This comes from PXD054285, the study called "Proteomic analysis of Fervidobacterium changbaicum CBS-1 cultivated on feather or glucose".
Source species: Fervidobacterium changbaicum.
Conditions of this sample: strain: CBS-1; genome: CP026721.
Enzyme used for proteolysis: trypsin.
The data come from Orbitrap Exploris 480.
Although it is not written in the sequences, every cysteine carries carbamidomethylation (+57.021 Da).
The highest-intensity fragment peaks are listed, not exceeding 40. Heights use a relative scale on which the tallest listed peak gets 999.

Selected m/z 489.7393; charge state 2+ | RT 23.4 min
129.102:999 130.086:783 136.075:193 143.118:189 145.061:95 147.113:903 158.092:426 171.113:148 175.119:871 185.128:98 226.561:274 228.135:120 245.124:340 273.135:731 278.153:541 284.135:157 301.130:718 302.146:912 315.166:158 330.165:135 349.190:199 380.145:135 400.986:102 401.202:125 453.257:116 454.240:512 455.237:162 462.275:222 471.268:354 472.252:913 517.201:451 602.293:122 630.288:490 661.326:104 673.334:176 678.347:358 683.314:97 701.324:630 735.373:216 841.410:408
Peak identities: 129.102 [y1-H2O], 147.113 [y1], 130.086 [y1-NH3], 273.135 [a2], 301.130 [b2], 701.324 [b6], 278.153 [y2], 630.288 [b5], 517.201 [b4], 841.410 [y7], 678.347 [y6], 462.275 [y4], 349.190 [y3], 136.075 [imm(Y)], 673.334 [a6], 380.145 [int. YTD], 330.165 [int. TDL], 401.202 [int. TDLA], 602.293 [a5], 661.326 [y6-NH3], 185.128 [int. LA], 683.314 [b6-H2O]
Likeliest peptide: HYTDLAMK
Confidence in the match: 99%
Molecular formula: C43H67N11O13S | Error: -0.0 ppm | Share of listed intensity explained: 59% | Backbone bonds with an ion: 6 of 7 | Residues the ladder does not order: T3-D4